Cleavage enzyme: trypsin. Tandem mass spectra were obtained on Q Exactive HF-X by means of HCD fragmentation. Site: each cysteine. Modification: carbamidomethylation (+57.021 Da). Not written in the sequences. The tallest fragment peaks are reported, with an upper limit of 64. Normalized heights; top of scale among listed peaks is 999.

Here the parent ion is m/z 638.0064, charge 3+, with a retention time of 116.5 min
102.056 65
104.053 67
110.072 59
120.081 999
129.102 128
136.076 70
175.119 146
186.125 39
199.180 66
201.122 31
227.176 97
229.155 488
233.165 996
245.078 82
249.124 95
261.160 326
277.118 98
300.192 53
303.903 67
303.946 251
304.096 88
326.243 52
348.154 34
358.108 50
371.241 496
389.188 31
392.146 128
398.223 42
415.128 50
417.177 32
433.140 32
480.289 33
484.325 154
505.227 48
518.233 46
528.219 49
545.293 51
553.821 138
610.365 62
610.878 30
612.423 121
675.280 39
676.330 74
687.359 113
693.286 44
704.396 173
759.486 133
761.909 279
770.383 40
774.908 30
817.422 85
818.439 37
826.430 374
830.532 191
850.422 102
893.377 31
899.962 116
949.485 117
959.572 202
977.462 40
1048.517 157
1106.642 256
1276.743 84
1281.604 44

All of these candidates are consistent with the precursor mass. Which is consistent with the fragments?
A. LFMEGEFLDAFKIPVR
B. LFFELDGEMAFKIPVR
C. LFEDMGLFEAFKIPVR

C, LFEDMGLFEAFKIPVR.

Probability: 99%
Fragment assignments:
y1	175.119
y3	371.241
y3 2+	186.125
y4	484.325
y5	612.423
y6	759.486
y7	830.532
y8	959.572
y8 2+	480.289
y9	1106.642
y9 2+	553.821
y10 2+	610.365
y11	1276.743
y12 2+	704.396
y13 2+	761.909
y14 2+	826.430
y15 2+	899.962
b2	261.160
b4	505.227
b6	693.286
y14-H2O 2+	817.422
b6-H2O	675.280
a2	233.165
internal ED	245.078
internal FE-CO	249.124
internal FE	277.118
internal DMG	304.096
internal FEA	348.154
internal FED	392.146
internal DMGL	417.177
internal EDMG	433.140
imm E	102.056
imm M	104.053
imm F	120.081